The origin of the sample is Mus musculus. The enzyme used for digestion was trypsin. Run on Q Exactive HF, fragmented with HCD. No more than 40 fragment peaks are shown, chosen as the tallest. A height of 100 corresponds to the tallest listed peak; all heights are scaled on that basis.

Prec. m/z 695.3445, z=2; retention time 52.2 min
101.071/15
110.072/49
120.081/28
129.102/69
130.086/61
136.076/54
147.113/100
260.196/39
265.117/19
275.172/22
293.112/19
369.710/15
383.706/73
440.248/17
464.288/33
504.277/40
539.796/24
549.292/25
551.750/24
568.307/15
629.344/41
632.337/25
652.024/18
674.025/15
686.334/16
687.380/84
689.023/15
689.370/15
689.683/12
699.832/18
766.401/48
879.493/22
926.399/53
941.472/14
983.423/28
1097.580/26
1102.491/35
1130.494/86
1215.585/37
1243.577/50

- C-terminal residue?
  Lysine, written K.

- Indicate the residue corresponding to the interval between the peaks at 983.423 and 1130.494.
  The gap amounts to 147.071; the matching residue is phenylalanine (F) at residue mass 147.068.

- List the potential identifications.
  YEAQRYDGFLK
Estimated probability: 99%

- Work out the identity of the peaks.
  {"immonium Q": 101.071, "immonium F": 120.081, "y1-H2O": 129.102, "y1-NH3": 130.086, "immonium Y": 136.076, "y1": 147.113, "y2": 260.196, "a2": 265.117, "b2": 293.112, "y4": 464.288, "y9++": 549.292, "prec-H2O++": 686.334, "b7": 926.399, "b8": 983.423, "y9": 1097.580, "a9": 1102.491, "b9": 1130.494, "a10": 1215.585, "b10": 1243.577}

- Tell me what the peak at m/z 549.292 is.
  The signal at m/z 549.292 corresponds to y9++, namely the last 9 residues (AQRYDGFLK), charge 2+.

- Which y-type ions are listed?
  y1, y2, y4 and y9.

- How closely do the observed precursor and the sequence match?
  The calculated m/z comes out at 695.3435, for an error of +1.4 ppm.

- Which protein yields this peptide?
  Iron-sulfur clusters transporter ABCB7, mitochondrial (Abcb7, Q61102), residues 351 to 361.